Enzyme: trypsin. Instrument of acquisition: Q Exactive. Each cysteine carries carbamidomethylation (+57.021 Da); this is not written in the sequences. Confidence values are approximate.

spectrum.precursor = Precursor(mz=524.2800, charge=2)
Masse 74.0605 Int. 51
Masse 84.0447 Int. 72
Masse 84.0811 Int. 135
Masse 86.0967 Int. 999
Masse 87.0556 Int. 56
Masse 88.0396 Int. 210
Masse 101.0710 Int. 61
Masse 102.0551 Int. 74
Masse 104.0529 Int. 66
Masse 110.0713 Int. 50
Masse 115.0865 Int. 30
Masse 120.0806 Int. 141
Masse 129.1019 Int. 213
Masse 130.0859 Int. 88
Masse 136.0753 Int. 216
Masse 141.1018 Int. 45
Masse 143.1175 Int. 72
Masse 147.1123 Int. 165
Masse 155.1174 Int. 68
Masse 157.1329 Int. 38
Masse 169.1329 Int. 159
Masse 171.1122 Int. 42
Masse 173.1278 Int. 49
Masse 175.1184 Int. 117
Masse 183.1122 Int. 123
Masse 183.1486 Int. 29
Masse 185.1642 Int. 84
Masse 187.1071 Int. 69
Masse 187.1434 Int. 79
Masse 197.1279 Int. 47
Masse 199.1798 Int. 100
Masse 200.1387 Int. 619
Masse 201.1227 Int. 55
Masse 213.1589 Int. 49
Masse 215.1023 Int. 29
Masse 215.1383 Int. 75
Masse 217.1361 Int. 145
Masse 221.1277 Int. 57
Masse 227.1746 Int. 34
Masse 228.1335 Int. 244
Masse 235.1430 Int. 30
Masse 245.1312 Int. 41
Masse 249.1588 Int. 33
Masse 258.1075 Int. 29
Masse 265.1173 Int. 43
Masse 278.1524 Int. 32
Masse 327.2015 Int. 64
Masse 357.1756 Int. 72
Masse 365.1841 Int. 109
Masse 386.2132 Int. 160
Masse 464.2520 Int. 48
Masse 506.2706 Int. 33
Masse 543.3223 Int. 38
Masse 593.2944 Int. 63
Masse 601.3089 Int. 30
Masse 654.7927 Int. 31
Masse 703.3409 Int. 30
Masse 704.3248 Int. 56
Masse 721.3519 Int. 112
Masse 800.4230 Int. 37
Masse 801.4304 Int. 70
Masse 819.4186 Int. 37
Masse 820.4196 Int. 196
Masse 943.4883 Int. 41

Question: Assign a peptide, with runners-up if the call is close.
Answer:
  NLVQEVSMK | near certain, 99%

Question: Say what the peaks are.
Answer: y1 = 147.11, y2 = 278.15, y3 = 365.18, y4 = 464.25, y5 = 593.29, y6 = 721.35, y7 = 820.42, b2 = 228.13, b3 = 327.20, y1-H2O = 129.10, y1-NH3 = 130.09, y6-H2O = 703.34, y6-NH3 = 704.32, a1 = 87.06, a2 = 200.14, internal LV-CO = 185.16, internal VS = 187.11, internal LV = 213.16, internal QE = 258.11, internal VQE = 357.18, immonium E-H2O = 84.04, immonium K-NH3 = 84.08, immonium L/I = 86.10, immonium Q = 101.07, immonium E = 102.06, immonium M = 104.05

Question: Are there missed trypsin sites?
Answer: No.

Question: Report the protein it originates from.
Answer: Multifunctional protein CAD (CAD, A0A671UBA5), residues 170 to 178.

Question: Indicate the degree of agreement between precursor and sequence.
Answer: m/z calculated: 524.2788. Resulting error: +2.3 ppm.

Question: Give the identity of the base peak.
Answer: Identity of m/z 86.0967: immonium L/I - the immonium ion of leucine or isoleucine.